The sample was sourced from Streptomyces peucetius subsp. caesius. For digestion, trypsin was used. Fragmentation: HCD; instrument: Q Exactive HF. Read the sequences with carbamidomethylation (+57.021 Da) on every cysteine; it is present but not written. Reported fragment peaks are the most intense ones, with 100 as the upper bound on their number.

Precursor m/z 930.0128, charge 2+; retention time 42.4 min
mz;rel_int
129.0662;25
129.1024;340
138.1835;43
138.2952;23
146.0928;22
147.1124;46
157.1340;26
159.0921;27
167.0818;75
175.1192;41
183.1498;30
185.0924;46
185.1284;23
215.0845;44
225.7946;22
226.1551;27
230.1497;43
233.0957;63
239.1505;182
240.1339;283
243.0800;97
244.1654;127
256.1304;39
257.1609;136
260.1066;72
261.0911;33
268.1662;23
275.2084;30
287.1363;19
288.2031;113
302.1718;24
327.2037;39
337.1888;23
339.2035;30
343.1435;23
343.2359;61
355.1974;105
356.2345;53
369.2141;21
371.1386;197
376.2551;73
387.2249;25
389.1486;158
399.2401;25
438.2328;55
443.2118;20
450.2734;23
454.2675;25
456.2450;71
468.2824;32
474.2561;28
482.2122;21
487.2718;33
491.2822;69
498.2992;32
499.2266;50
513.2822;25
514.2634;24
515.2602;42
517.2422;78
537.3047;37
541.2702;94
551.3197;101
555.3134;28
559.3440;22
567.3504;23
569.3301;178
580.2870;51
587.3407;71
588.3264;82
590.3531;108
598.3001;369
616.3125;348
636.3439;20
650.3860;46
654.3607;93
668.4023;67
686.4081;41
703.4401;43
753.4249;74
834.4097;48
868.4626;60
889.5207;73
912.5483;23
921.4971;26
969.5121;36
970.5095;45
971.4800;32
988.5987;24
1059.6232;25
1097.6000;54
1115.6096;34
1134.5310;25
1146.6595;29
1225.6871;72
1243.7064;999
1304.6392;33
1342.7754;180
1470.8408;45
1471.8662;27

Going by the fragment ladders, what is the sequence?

The precursor ion at m/z 930.0128 carries charge 2+, so its neutral mass is 1858.011 Da.

y ladder as read from the C-terminus, with water plus a proton (19.018) as the base:
y1 147.1124: +128.0946 = K
y2 275.2084: +128.0960 = K
y3 376.2551: +101.0467 = T
y4 491.2822: +115.0271 = D
y5 590.3531: +99.0709 = V
y6 703.4401: +113.0870 = L/I
y7 889.5207: +186.0806 = W
y8 988.5987: +99.0780 = V
y9 1059.6232: +71.0245 = A
y10 1146.6595: +87.0363 = S
y11 1243.7064: +97.0469 = P
y12 1342.7754: +99.0690 = V
Taking the last y ion from MH+ leaves 516.24 = an open gap

Starting from a proton (1.007), the b series reads from the N-terminus:
b2 261.0911: +260.0838 = a gap that fits E + M (order open)
b3 389.1486: +128.0575 = Q
b4 517.2422: +128.0936 = K
b5 616.3125: +99.0703 = V
b(n) 970.5095: +354.1970 = an open gap

Result: [gap 260.0838]QKVPSAVWLVDTKK, incomplete where a mass is shown. Any L could be I.

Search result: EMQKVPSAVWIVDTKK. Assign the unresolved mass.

260.0838 = EM (calculated 260.083)
Peptide mass: 1858.002 Da (calculated).

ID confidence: 99%
Ion assignments: 129.1024 y1-H2O | 147.1124 y1 | 159.0921 imm W | 167.0818 internal PS-H2O | 185.0924 internal PS | 230.1497 internal TK | 233.0957 a2 | 243.0800 b2-H2O | 256.1304 internal PSA | 257.1609 internal QK | 260.1066 internal MQ | 261.0911 b2 | 275.2084 y2 | 355.1974 internal VPSA | 371.1386 b3-H2O | 376.2551 y3 | 389.1486 b3 | 399.2401 internal VWI | 474.2561 y4-NH3 | 487.2718 internal MQKV | 491.2822 y4 | 499.2266 b4-H2O | 514.2634 internal WIVD | 517.2422 b4 | 590.3531 y5 | 598.3001 b5-H2O | 616.3125 b5 | 654.3607 internal PSAVWI | 686.4081 y6-NH3 | 703.4401 y6 | 889.5207 y7 | 921.4971 precursor-NH3²⁺ | 970.5095 b9 | 988.5987 y8 | 1059.6232 y9 | 1146.6595 y10 | 1225.6871 y11-H2O | 1243.7064 y11 | 1342.7754 y12
Probable co-eluting peptide: AIEEIGLYHPTYNPSR, charge 2, m/z 930.47; its peaks: 175.1192 y1 | 185.1284 b2 | 443.2118 b4 | 834.4097 y7 | 1134.5310 y9 | 1304.6392 y11